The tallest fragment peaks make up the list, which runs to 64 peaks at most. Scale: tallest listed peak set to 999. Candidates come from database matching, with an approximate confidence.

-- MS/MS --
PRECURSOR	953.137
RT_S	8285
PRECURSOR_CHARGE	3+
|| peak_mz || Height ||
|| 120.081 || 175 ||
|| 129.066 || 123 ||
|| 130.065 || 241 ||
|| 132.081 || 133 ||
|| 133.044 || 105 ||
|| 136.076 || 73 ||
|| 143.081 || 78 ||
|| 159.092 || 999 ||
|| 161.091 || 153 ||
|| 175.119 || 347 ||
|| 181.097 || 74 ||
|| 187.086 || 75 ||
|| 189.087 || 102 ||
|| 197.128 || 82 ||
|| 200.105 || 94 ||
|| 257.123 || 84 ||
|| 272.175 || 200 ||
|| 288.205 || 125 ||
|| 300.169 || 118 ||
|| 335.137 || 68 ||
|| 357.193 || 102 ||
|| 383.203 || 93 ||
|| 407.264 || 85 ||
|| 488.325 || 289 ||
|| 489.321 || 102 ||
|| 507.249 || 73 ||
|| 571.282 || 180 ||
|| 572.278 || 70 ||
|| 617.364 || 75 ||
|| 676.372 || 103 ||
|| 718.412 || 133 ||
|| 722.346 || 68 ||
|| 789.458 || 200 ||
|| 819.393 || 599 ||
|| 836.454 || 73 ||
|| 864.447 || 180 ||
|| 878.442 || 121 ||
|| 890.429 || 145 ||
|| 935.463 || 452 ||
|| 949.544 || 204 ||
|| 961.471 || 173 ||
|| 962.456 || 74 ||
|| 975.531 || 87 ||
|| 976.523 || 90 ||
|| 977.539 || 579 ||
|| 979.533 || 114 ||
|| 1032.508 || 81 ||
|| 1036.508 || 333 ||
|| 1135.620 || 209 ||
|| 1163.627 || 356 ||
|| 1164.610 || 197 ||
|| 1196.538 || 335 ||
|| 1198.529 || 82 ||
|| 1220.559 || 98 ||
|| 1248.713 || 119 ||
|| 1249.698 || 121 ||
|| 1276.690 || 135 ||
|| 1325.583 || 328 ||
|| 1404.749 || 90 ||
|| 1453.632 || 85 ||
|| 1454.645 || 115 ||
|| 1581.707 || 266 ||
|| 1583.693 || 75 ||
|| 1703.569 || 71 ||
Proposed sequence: TSPERPPVIWIGAQEC(+57.02)TGC(+57.02)TESLLR (very strong, 99%)
Modifications: carbamidomethylation on C16 and carbamidomethylation on C19
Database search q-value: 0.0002
From protein: hydrogenase (acceptor) (hyb0, B4F2Z1)
Protein positions: 44-68
Taxon: Proteus mirabilis
Order not shown by the fragments: T1-S2, P3-R5, G12-A13, S22-L23
Fragment assignments: [(129.066, "int GA"), (133.044, "imm(C(cam))"), (159.092, "imm(W)"), (161.091, "a2"), (175.119, "y1"), (189.087, "b2"), (197.128, "int PV"), (200.105, "int AQ"), (257.123, "int GAQ"), (272.175, "int IW-28"), (288.205, "y2"), (300.169, "int IW"), (357.193, "int WIG"), (383.203, "b7(2+)"), (407.264, "int PPVI"), (488.325, "y4"), (571.282, "b5"), (617.364, "y5"), (718.412, "y6"), (864.447, "b8"), (878.442, "y7"), (935.463, "y8"), (949.544, "a9"), (977.539, "b9"), (1036.508, "y9"), (1135.620, "a10"), (1163.627, "b10"), (1196.538, "y10"), (1220.559, "b22-17(2+)"), (1248.713, "a11"), (1276.690, "b11"), (1325.583, "y11"), (1404.749, "b13"), (1453.632, "y12"), (1454.645, "y12 13C"), (1581.707, "y14")]

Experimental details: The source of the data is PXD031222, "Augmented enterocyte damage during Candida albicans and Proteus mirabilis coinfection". Species in the dataset: Candida albicans and Proteus mirabilis HI4320. Conditions of this sample: strain: HI4320; medium: KBM cell culture medium; treatment: none (unconditioned medium); time: 5 h. Enzymatic digestion was performed using trypsin. Measured on Q Exactive HF.